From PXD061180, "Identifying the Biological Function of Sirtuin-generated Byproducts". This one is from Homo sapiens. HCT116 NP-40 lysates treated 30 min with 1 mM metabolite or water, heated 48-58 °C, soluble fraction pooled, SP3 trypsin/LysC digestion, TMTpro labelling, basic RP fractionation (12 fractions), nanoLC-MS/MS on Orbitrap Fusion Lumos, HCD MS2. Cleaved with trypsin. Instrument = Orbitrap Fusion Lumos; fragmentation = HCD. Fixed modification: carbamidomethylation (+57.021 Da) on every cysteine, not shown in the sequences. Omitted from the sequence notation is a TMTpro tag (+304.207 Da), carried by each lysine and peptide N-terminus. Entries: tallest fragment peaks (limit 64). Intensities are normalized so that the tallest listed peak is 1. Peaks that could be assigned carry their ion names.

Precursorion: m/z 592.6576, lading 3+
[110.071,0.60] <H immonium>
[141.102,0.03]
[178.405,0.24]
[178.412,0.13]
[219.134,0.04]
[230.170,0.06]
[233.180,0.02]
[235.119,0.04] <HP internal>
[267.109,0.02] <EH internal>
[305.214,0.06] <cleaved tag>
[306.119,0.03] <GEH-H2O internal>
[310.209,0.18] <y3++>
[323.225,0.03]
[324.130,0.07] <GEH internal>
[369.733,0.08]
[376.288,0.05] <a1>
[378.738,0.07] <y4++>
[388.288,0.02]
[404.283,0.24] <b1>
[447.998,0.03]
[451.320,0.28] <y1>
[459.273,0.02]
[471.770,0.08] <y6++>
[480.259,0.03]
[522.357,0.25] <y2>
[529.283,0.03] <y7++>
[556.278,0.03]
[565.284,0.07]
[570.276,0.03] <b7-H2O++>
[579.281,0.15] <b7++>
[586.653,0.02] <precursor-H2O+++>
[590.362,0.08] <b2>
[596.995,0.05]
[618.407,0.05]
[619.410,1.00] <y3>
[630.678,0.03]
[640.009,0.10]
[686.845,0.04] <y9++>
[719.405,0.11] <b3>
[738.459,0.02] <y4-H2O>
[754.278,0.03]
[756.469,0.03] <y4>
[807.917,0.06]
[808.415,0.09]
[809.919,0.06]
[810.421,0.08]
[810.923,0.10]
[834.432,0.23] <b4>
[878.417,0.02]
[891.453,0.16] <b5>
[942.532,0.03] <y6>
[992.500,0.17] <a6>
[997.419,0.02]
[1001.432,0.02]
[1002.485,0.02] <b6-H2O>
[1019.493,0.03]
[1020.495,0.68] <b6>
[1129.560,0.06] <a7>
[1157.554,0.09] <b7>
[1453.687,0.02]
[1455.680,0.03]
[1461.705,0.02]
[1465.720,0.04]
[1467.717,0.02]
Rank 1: VWEDGEHPAK [firm, 99%]
Modified residues: only the fixed ones | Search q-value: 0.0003 | Source protein: Pseudouridylate synthase 1 homolog (PUS1, Q9Y606) | Residues: 58-67 | Protein's organism: Homo sapiens | Observed mass: 1774.951 Da | Residues whose order the peaks leave open: none